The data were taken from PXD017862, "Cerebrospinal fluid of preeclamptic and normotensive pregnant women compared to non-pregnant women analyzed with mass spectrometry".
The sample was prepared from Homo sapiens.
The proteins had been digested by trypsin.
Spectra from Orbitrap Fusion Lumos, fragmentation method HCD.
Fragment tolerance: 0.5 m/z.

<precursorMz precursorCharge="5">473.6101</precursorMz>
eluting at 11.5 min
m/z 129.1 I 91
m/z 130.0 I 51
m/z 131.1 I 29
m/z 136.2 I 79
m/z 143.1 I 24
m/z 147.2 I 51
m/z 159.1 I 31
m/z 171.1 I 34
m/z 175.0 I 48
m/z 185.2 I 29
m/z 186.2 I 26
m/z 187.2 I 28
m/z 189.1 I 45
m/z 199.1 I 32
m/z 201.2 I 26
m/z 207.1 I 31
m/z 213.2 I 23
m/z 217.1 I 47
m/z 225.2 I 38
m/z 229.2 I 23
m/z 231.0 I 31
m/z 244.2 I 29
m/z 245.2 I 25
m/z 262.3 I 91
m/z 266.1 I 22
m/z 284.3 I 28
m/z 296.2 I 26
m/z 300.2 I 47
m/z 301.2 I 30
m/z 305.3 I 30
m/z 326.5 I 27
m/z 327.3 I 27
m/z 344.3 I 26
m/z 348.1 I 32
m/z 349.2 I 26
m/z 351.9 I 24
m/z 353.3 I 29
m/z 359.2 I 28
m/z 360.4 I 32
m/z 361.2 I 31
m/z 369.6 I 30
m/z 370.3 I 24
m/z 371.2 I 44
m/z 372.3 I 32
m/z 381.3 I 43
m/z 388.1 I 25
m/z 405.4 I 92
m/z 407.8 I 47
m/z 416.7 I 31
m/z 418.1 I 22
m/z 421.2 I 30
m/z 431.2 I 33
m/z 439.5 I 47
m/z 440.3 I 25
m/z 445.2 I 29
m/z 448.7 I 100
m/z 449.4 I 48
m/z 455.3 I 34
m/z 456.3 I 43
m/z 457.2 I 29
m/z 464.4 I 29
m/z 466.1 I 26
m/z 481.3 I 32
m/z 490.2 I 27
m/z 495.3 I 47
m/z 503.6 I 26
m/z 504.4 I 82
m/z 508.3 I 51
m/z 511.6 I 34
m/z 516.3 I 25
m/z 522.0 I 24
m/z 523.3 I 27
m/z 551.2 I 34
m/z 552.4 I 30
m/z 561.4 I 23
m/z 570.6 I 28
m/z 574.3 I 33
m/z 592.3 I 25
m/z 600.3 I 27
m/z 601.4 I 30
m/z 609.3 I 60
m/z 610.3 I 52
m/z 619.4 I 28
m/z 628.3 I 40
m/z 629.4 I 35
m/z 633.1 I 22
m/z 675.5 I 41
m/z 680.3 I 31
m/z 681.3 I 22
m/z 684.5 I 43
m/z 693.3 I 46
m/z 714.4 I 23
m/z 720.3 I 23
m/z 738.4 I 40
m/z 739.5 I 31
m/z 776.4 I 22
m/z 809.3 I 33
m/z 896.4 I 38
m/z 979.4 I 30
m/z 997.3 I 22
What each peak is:
147.2	y1 +K
284.3	y2 +H
371.2	y3 +S
508.3	y4 +H
609.3	y5 +T
305.3	y5++
738.4	y6 +E
809.3	y7 +A
896.4	y8 +S
628.3	y11++ +DDQ[Deamidated]
388.1	b4
551.2	b5 +Y
680.3	b6 +E
997.3	b18++
129.1	y1-H2O
266.1	y2-H2O
353.3	y3-H2O
592.3	y5-NH3
720.3	y6-H2O
979.4	b9-NH3
136.2	Y immonium
Likeliest peptide: GKDSYETSQLDDQ[Deamidated]SAETHSHK
Certainty: 0.75
Other candidates: GKDSYETSQ[Deamidated]LDDQSAETHSHK 0.20
The site of the modification is ambiguous.
Protein match: Osteopontin (SPP1, P10451) | Location: 221-241 | Taxon: Homo sapiens